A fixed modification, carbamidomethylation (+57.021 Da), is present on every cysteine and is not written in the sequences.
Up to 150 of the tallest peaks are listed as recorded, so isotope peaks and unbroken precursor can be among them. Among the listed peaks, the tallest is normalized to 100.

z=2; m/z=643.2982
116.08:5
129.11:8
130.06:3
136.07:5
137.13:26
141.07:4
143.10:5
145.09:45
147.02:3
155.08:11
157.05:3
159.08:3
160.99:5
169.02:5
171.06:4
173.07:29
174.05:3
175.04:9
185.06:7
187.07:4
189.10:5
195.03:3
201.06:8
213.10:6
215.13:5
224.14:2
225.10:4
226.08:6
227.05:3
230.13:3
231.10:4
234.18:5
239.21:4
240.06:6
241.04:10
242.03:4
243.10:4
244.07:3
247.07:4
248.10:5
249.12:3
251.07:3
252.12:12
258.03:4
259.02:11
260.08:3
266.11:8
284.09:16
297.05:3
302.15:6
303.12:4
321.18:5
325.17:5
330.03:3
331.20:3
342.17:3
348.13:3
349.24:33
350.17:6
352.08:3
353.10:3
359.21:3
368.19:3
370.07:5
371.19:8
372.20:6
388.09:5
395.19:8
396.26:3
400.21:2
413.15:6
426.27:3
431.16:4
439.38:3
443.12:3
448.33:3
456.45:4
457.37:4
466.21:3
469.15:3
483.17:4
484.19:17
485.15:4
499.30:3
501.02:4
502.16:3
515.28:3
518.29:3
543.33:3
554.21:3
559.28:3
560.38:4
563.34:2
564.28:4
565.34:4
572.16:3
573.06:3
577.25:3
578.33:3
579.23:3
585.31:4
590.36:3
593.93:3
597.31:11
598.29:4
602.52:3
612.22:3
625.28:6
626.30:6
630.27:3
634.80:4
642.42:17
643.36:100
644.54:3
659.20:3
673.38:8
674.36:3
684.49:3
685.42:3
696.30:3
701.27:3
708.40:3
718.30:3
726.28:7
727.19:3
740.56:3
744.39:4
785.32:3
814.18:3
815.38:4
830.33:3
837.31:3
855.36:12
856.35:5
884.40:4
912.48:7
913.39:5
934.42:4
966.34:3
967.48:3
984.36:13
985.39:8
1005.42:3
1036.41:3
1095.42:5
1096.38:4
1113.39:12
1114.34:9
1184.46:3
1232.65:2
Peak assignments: {"284.09": "y2", "484.19": "y4", "597.31": "y5", "726.28": "y6", "984.36": "y8", "1184.46": "y10", "173.07": "b2", "302.15": "b3", "431.16": "b4", "137.13": "y1-H2O", "266.11": "y2-H2O", "395.19": "y3-H2O", "466.21": "y4-H2O", "708.40": "y6-H2O", "837.31": "y7-H2O", "966.34": "y8-H2O", "1095.42": "y9-H2O", "145.09": "a2", "155.08": "y1 or b2-H2O", "855.36": "y7 or b8-H2O", "1113.39": "y9 or b10-H2O", "485.15": "y4 M+1", "598.29": "y5 M+1", "727.19": "y6 M+1", "985.39": "y8 M+1"}
Putative peptide: TAEEEELAEEK[Label:13C(6)15N(2)]
Confidence in the match: 0.99
Elemental formula: C46[13C]6H84N10[15N]2O25
Theoretical neutral mass: 1284.5813 Da
Precursor mass error: +0.5 ppm
Backbone bonds with an ion: 8 of 10
From protein: Nucleolar protein 8 (NOL8, Q76FK4)
Protein's organism: Homo sapiens
Stretches of unproven order: A8-E9, E10-K11

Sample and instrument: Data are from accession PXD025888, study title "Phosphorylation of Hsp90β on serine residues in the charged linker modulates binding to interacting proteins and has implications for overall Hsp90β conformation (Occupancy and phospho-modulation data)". The origin of the sample is Homo sapiens. These spectra were measured on Orbitrap Fusion. Fragment tolerance: 0.5 m/z.